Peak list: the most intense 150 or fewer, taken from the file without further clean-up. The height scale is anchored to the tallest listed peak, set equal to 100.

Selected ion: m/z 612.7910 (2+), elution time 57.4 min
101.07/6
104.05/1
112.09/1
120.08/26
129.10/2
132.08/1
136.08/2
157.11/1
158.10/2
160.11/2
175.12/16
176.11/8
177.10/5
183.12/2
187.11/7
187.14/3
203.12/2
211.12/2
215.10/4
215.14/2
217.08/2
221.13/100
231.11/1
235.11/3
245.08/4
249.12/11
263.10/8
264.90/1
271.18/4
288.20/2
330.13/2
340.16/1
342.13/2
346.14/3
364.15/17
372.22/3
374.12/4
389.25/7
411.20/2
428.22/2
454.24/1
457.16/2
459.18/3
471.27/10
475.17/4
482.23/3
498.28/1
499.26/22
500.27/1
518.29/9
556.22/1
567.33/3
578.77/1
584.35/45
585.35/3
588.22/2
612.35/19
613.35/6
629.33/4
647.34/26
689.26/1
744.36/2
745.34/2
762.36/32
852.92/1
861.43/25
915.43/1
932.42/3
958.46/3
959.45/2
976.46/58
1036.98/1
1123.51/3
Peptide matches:
- TFDVDEETIR | confident, 99%
PTMs: none; Error: +0.4 ppm; Intensity explained: 69%; Bonds covered: 8 of 9; Measured neutral mass: 1223.567 Da; Order not shown by the fragments: T1-F2
Annotated peaks: a2 (221.13), y8 (976.46), y6 (762.36), y5 (647.34), Imm-F (120.08), y7 (861.43), b3 (364.15), y1 (175.12), b2 (249.12), y4 (518.29), int(FD) (263.10), y3 (389.25), int(DV-28) (187.11), int(DEE) (374.12), int(DE) (245.08), int(DV) (215.10), y5-18 (629.33), y2-17 (271.18), int(DEET) (475.17), y3-17 (372.22), int(FD-28) (235.11), b3-18 (346.14), int(DVDE) (459.18), y8-18 (958.46), int(TI-28) (187.14), y2 (288.20), int(TI) (215.14), y6-17 (745.34), int(DVD) (330.13), int(DE-28) (217.08), Imm-R-17 (112.09), b2-18 (231.11), y1-18 (157.11)

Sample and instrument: This one is from Haloferax volcanii. Experimental condition: material: cytoplasmic extract, nickel affinity eluate; extract: His6-tag co-affinity isolation, tryptic digest. Digestion was done with trypsin. MS2 spectra: HCD, acquired on LTQ Orbitrap Velos.